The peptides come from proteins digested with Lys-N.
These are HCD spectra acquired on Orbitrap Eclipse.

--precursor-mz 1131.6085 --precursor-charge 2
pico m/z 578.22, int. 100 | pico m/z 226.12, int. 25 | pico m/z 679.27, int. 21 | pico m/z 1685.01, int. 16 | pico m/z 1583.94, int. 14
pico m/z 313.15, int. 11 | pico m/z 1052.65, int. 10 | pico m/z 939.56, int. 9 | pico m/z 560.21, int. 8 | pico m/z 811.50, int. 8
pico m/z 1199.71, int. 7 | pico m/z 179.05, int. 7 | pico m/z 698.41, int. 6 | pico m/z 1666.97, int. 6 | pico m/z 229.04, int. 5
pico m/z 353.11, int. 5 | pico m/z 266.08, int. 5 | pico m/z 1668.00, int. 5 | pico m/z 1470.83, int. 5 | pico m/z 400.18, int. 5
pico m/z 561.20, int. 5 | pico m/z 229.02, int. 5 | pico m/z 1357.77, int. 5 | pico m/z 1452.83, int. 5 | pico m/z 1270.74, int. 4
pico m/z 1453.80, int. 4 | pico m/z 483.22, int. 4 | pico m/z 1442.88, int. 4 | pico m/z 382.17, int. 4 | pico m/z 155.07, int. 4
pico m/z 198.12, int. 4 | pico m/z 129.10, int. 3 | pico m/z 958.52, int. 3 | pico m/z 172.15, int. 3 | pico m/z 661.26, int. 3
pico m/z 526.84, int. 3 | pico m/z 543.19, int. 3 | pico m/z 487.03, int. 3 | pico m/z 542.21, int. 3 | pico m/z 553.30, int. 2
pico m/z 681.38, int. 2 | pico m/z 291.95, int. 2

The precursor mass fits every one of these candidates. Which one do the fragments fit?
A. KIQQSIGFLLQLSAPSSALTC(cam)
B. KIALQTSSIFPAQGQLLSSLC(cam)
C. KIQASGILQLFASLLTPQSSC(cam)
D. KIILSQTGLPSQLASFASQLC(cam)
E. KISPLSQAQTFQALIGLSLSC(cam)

The answer is C. Matching the b and y ions to the spectrum gives 2 for A, 1 for B, 15 for C, 1 for D and 2 for E.

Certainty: 0.99
Annotation:
y1	179.05
y2	266.08
y3	353.11
y5	578.22
y6	679.27
b7	698.41
b8	811.50
b9	939.56
b10	1052.65
b10²⁺	526.84
b11	1199.71
b12	1270.74
b13	1357.77
b15	1583.94
b16	1685.01
y5-H2O	560.21
y5-NH3	561.20
y6-H2O	661.26
b7-NH3	681.38
b14-H2O	1452.83
b16-H2O	1666.97
b16-NH3	1668.00
internal PQ-CO	198.12
internal PQ	226.12
internal PQS	313.15
internal PQSS	400.18